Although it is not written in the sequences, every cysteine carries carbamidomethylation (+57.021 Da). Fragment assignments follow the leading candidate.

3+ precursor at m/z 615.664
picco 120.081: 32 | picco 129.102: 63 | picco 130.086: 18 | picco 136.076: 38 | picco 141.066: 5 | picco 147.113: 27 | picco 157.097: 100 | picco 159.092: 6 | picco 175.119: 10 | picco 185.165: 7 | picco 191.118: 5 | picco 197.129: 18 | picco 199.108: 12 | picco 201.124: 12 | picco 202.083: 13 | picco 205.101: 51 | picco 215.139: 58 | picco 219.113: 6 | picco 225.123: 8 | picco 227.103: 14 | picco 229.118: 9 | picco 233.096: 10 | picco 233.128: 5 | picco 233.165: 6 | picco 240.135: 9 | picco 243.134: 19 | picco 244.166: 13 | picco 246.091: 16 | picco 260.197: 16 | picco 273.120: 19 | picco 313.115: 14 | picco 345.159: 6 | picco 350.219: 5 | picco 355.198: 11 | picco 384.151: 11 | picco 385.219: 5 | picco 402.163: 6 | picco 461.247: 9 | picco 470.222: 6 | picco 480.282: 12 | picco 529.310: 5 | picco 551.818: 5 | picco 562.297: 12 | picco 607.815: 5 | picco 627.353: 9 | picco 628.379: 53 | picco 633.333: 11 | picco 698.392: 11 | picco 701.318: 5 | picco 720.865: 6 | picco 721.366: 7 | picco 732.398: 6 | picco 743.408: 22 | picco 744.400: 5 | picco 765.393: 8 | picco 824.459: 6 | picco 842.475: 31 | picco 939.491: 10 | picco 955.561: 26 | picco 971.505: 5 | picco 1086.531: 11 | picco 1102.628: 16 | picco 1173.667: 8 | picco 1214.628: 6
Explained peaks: {"147.113": "y1 +K", "244.166": "y2 +P", "529.310": "y4 +RE", "628.379": "y5 +V", "743.408": "y6 +D", "842.475": "y7 +V", "955.561": "y8 +I", "1102.628": "y9 +F", "551.818": "y9 2+", "1173.667": "y10 +A", "243.134": "b2 +EL", "129.102": "y1-H2O", "130.086": "y1-NH3", "355.198": "y3-H2O", "824.459": "y7-H2O", "225.123": "b2-H2O", "215.139": "a2", "273.120": "internal SNA", "385.219": "internal VRE", "402.163": "internal ESNA", "120.081": "imm F"}
First choice: ELVESNAFIVDVREPK
Probability: 0.99
Modifications: none | Chemical formula: C82H133N21O27 | Calculated mass: 1843.9680 Da | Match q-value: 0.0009 | Taxon: Treponema denticola | Neutral mass: 1843.970 Da | Stretches of unproven order: E1-L2, V3-N6, R13-E14
Probable second peptide in the scan: TMGDPEKDCLAFGYLK (3+), giving b2 233.096, y2 260.197, y4 480.282, y5 627.353, y6 698.392, y8 971.505, y9 1086.531, y10 1214.628

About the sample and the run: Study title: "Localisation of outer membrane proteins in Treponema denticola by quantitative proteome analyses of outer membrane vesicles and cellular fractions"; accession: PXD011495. Species sampled: Treponema denticola ATCC 35405. The sample: strain: ATCC 35405. Enzyme: trypsin. Fragmentation: HCD; instrument: Q Exactive.